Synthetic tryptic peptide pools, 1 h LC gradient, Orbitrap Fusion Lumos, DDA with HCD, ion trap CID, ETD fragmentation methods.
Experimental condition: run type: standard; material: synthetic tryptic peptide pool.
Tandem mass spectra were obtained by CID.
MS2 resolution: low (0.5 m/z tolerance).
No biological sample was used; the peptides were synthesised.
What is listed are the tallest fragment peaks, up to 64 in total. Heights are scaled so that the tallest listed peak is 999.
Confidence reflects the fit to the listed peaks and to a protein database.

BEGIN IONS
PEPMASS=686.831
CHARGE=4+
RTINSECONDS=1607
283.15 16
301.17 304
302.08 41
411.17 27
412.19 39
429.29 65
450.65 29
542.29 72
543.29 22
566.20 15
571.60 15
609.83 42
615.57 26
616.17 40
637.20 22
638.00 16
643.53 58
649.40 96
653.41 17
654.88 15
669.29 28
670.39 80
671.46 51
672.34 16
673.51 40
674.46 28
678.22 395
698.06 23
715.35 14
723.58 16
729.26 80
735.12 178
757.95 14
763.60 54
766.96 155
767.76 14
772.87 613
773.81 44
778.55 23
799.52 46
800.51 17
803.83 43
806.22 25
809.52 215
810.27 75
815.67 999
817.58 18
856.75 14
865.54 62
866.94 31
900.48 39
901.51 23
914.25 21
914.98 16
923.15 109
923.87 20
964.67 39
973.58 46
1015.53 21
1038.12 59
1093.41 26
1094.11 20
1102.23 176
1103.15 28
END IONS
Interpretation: QLEHQSSAPHNISNWDTEQIQPGK, very strong
Mods: none
Chemical formula: C117H178N36O41
Calculated monoisotopic mass: 2743.2950 Da
Intensity explained: 55%
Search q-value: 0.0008
Observed mass: 2743.295 Da
Marked peaks:
  301.17 y3
  412.19 y4-NH3
  429.29 y4
  542.29 y5
  543.29 y5 M+1
  649.40 b17³⁺ or y11-H2O²⁺
  670.39 y6
  735.12 b19³⁺
  799.52 y7
  800.51 y7 M+1
  809.52 b21-H2O³⁺
  810.27 b7
  815.67 y14²⁺ or b21³⁺
  865.54 b15²⁺
  900.48 y8
  901.51 y8 M+1
  923.15 b16²⁺
  973.58 b17²⁺
  1015.53 y9
  1038.12 b18²⁺
  1102.23 b19²⁺